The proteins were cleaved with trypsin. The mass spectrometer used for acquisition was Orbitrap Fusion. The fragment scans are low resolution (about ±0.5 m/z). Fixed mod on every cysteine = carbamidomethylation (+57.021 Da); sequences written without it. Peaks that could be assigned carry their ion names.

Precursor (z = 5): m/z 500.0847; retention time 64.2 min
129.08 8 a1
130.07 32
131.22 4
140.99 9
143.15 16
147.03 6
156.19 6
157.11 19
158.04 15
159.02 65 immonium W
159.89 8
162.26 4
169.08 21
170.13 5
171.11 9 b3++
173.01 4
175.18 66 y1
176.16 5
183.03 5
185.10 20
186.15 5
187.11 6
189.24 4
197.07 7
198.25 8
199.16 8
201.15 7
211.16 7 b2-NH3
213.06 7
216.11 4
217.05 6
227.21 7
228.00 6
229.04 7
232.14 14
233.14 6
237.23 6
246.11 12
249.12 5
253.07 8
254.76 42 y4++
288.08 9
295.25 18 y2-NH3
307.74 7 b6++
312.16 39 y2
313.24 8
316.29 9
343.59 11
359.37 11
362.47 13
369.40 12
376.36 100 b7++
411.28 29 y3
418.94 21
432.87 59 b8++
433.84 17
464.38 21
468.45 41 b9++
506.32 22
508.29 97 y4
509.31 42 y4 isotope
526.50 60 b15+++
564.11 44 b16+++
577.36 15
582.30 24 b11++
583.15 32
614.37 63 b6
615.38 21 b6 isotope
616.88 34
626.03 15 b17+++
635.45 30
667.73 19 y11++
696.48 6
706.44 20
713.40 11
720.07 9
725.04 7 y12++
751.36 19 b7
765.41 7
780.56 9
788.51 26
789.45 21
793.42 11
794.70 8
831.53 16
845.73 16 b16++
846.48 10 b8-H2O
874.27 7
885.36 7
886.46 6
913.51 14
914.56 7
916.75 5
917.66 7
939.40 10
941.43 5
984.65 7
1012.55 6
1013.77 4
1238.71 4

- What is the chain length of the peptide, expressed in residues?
  Its length is 22 residues.

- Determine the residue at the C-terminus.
  Arginine (R).

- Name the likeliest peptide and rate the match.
  RAITTAHLALDAADRLWIPVHR [near certain]

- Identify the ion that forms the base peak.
  The peak at m/z 376.36 is b7++: the first 7 residues (RAITTAH), charge 2+.

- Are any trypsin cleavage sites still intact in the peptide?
  Yes; the enzyme missed 2, after R1 and R15.

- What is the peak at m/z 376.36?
  The identity of the m/z 376.36 peak is b7++: the first 7 residues (RAITTAH), charge 2+.